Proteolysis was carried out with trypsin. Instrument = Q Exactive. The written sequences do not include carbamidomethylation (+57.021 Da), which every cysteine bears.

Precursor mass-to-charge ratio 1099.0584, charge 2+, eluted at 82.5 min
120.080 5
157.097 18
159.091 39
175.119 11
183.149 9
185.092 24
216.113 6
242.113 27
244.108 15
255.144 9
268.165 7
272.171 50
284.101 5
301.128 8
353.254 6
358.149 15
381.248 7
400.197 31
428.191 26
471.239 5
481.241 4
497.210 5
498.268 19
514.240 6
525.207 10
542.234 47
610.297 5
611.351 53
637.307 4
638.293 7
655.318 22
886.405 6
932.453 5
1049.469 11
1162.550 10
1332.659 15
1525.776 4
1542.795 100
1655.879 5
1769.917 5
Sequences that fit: {"(+26.02)-SAGWNIPIGLLYCDLPEPR": "75%", "anything else": "25%"}
Observed mass: 2196.102 Da
Fragment assignments:
  175.119 y1
  272.171 y2
  498.268 y4
  611.351 y5
  886.405 y7
  1049.469 y8
  1162.550 y9
  1332.659 y11
  1542.795 y13
  1655.879 y14
  1769.917 y15
  185.092 b2
  242.113 b3
  428.191 b4
  542.234 b5
  655.318 b6
  255.144 y2-NH3
  481.241 y4-NH3
  1525.776 y13-NH3
  525.207 b5-NH3
  637.307 b6-H2O
  638.293 b6-NH3
  157.097 a2
  400.197 a4
  514.240 a5
  216.113 internal GW-CO
  244.108 internal GW
  268.165 internal PIG
  301.128 internal WN
  358.149 internal GWN
  381.248 internal IPIG
  159.091 imm. W